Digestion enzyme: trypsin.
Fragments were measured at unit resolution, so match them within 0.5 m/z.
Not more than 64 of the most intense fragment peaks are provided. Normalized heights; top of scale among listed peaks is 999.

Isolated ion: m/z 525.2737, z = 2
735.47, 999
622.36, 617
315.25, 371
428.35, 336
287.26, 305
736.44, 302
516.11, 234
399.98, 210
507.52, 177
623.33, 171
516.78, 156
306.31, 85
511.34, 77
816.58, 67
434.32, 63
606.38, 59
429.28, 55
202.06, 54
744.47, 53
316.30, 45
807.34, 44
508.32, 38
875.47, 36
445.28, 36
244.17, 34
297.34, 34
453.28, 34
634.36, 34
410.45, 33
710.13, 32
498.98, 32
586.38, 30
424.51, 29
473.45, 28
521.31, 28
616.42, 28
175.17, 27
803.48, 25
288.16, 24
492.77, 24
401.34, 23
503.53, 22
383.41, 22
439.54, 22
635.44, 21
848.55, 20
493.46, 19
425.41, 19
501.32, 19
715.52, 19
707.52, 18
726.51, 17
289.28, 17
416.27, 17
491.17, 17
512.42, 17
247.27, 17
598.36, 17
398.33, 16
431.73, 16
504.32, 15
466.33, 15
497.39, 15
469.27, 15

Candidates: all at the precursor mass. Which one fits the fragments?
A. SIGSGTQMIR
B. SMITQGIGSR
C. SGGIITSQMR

Choice C, SGGIITSQMR. Matches among the b and y ions: 5 for A, 3 for B and 15 for C.

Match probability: 99%
Annotation:
- y1, 175.17
- b3, 202.06
- a4, 287.26
- b4-18, 297.34
- y2, 306.31
- b4, 315.25
- b5, 428.35
- b5 13C, 429.28
- y3, 434.32
- y8(2+), 453.28
- b6-18, 511.34
- b6-18 13C, 512.42
- parent-18(2+), 516.11
- y4, 521.31
- b7, 616.42
- y5, 622.36
- y5 13C, 623.33
- y6, 735.47
- y6 13C, 736.44
- b8, 744.47
- b9, 875.47